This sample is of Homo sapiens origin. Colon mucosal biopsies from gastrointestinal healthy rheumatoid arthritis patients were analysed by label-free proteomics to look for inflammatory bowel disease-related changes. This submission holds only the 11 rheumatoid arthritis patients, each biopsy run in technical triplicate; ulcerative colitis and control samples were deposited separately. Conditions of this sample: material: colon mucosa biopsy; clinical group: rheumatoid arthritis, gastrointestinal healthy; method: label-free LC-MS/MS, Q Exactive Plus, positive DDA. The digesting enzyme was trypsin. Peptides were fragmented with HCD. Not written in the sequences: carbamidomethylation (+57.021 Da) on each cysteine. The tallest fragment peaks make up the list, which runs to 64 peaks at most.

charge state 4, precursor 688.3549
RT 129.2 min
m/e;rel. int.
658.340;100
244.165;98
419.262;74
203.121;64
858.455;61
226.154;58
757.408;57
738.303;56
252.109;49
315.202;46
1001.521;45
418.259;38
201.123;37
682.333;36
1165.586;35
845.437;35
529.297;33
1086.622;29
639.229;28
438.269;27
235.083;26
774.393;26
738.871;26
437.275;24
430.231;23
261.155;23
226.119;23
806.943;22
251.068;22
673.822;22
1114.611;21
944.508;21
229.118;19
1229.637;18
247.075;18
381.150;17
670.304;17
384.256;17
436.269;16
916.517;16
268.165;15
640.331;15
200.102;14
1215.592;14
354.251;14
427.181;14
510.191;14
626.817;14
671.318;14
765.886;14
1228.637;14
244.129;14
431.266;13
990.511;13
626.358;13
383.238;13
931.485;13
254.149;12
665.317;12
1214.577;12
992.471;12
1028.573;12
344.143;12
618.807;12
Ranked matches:
  NHEEEVKGLQAQIASSGLTVEVDAPK as its M+1 isotope	0.90
Modifications: none | Molecular formula: C117H193N33O43 | Calculated monoisotopic mass: 2748.3930 Da | Share of listed intensity explained: 49% | Protein match: Keratin, type I cytoskeletal 18 (KRT18, P05783) | Position in protein: 216-241 | Organism: Homo sapiens | Measured neutral mass: 2749.390 Da (M+1 peak) | Residues whose order the peaks leave open: N1-H2, E5-V6, K7-Q12, S15-L18, P25-K26
Annotated peaks:
* 200.102 = int QA
* 201.123 = int TV
* 226.154 = y(2)-H2O+
* 229.118 = int EV
* 235.083 = b(2)-NH3+
* 244.165 = y(2)+
* 252.109 = b(2)+
* 315.202 = y(3)+
* 344.143 = int EVD
* 381.150 = b(3)+
* 430.231 = y(4)+
* 510.191 = b(4)+
* 529.297 = y(5)+
* 640.331 = y(6)-H2O+
* 658.340 = y(6)+
* 673.822 = b(12)-NH3++
* 682.333 = b(12)++
* 738.303 = b(6)+
* 738.871 = b(13)++
* 757.408 = y(7)+
* 765.886 = b(14)-NH3++
* 774.393 = b(14)++
* 858.455 = y(8)+